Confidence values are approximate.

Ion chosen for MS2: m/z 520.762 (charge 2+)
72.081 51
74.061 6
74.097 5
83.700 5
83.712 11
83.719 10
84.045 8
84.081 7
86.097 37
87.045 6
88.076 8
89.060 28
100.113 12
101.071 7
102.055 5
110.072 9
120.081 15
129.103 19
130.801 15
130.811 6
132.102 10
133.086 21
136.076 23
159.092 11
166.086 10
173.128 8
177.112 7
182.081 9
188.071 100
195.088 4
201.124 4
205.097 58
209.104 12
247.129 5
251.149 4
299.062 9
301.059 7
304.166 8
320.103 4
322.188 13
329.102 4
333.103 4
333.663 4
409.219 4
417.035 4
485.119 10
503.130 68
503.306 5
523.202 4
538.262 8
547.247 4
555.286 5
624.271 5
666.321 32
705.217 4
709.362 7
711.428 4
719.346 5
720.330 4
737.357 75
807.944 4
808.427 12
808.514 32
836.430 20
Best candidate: AHISEQAVW - firm, 99%
Mods: none
Calculated mass: 1039.5087 Da
From protein: Importin subunit alpha-1 (KPNA2, P52292)
Location: 176-184
Explained peaks:
72.081	imm(V)
84.045	imm(E-H2O)
86.097	imm(L/I)
101.071	imm(Q)
102.055	imm(E)
110.072	imm(H)
159.092	imm(W)
205.097	y1+
209.104	b2+
304.166	y2+
322.188	b3+
333.663	b6++
409.219	b4+
538.262	b5+
666.321	b6+
709.362	a7+
720.330	b7-NH3+
737.357	b7+
808.427	a8+
836.430	b8+

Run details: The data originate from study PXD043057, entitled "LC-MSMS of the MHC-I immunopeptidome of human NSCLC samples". The sample derives from Homo sapiens. Sample details: material: lung tumor tissue; clinical group: non-small cell lung carcinoma; extract: MHC class I immunoprecipitation (W6/32), eluted peptides. Protease digestion: not performed. The instrument used was orbitrap.